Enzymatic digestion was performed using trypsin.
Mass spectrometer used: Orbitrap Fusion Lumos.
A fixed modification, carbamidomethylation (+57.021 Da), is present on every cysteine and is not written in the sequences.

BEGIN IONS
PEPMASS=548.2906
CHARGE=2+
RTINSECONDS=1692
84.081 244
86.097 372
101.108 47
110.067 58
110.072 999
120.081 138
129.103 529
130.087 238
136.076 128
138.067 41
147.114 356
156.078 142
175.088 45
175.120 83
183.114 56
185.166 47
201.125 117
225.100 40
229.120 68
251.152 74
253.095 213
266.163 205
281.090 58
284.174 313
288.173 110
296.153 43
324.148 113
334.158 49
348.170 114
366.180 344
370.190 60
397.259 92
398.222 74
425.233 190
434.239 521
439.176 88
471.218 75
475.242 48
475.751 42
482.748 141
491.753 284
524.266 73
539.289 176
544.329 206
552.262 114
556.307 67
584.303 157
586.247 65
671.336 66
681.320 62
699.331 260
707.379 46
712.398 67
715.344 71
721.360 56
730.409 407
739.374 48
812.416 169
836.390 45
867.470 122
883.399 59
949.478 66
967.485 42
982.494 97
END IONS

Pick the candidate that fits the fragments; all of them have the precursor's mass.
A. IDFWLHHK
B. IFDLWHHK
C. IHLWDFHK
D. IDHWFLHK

IDHWFLHK, choice D. The matched b and y ions number 10 for A, 7 for B, 8 for C and 16 for D.

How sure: almost certain
Peak labels: K-17 immonium (84.081); L/I immonium (86.097); K immonium (101.108); H immonium (110.072); F immonium (120.081); y1-18 (129.103); y1-17 (130.087); y1 (147.114); a2 (201.125); internal-DH-28 (225.100); b2 (229.120); internal-LH (251.152); internal-DH (253.095); y2-18 (266.163); y2 (284.174); internal-HW-28 (296.153); internal-HW (324.148); internal-WF (334.158); b3-18 (348.170); b3 (366.180); y3 (397.259); internal-FLH (398.222); y6^2 (434.239); internal-DHW (439.176); internal-HWF (471.218); b7^2 (475.242); y7-18^2 (482.748); y7^2 (491.753); a4 (524.266); prec-18^2 (539.289); y4 (544.329); b4 (552.262); internal-HWFL (584.303); internal-DHWF (586.247); a5 (671.336); b5-18 (681.320); b5 (699.331); y5 (730.409); b6 (812.416); y6 (867.470); b7 (949.478); y7 (982.494)